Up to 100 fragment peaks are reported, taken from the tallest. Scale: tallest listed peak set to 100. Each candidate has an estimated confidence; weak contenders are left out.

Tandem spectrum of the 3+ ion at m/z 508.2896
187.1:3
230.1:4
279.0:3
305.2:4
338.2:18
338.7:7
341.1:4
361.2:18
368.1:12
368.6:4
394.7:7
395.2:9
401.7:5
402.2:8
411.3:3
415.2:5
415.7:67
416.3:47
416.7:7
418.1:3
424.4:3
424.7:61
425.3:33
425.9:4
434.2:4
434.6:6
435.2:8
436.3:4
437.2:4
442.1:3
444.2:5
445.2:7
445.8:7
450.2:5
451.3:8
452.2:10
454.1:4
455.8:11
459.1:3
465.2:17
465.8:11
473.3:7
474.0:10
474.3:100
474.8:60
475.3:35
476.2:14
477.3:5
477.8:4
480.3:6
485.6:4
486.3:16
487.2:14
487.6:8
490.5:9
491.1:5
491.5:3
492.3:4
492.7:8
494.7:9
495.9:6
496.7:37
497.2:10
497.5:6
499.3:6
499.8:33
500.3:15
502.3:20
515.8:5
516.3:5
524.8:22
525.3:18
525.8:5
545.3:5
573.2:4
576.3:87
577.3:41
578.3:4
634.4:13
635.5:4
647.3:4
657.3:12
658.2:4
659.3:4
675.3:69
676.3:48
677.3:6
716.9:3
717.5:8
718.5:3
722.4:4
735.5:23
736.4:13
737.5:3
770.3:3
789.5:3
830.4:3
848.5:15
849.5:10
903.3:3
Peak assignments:
mz,ion
361.2,y2 +WR
576.3,y4 +TN
675.3,y5 +V
338.2,y5²⁺
395.2,y6²⁺ +L
445.2,y7²⁺ +T
634.4,b3 +[+304.2071]-SLE
735.5,b4 +T
848.5,b5 +L
424.7,b5²⁺
474.3,b6²⁺ +V
524.8,b7²⁺ +T
657.3,y5-H2O
415.7,b5-H2O²⁺
465.2,b6-H2O²⁺
502.3,precursor-H2O³⁺
577.3,y4 M+1
635.5,b3 M+1
658.2,y5-H2O M+1
736.4,b4 M+1
849.5,b5 M+1
ID: [+304.2071]-SLETLVTNWR - very high
PTMs: a TMTpro tag on the N-terminus
Monoisotopic mass: 1521.8476 Da
Mass error: -0.4 ppm
Matched intensity: 46%
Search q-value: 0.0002
From protein: Isomerase (KY5_7846c, A0A291QMZ6)
Organism: Streptomyces formicae

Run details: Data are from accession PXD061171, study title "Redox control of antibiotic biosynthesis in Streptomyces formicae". Derived from Streptomyces formicae. Experimental condition: material: whole-cell biomass; medium: SFM agar; time: 5 days growth. The peptides result from digestion with trypsin. Note that the data were acquired on Orbitrap Eclipse with CID fragmentation. MS2 resolution: low (0.5 m/z tolerance).